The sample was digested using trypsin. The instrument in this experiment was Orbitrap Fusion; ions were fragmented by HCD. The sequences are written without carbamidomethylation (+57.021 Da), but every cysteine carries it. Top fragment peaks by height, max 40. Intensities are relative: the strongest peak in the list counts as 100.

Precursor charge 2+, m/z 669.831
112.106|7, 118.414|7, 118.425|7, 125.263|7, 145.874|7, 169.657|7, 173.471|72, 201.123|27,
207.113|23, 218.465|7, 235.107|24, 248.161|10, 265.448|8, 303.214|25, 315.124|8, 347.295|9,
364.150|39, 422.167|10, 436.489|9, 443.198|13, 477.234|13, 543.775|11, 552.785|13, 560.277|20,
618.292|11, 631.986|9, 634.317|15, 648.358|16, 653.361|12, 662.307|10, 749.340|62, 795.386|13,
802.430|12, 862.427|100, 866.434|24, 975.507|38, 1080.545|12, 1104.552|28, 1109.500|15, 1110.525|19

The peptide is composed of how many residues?
A total of 11 residues.

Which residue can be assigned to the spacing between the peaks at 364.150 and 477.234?
Peak-to-peak difference 113.084; matches leucine or isoleucine (L/I), residue mass 113.084.

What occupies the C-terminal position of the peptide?
Arginine [R].

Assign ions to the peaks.
y7 at 862.427, y6 at 749.340, b3 at 364.150, y8 at 975.507, y9 at 1104.552, int LS at 201.123, y2 at 303.214, b2 at 235.107, a2 at 207.113, y10++ at 634.317, b4 at 477.234, y9++ at 552.785, y9-H2O++ at 543.775, y5 at 662.307

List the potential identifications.
AYEILSDEDKR [high]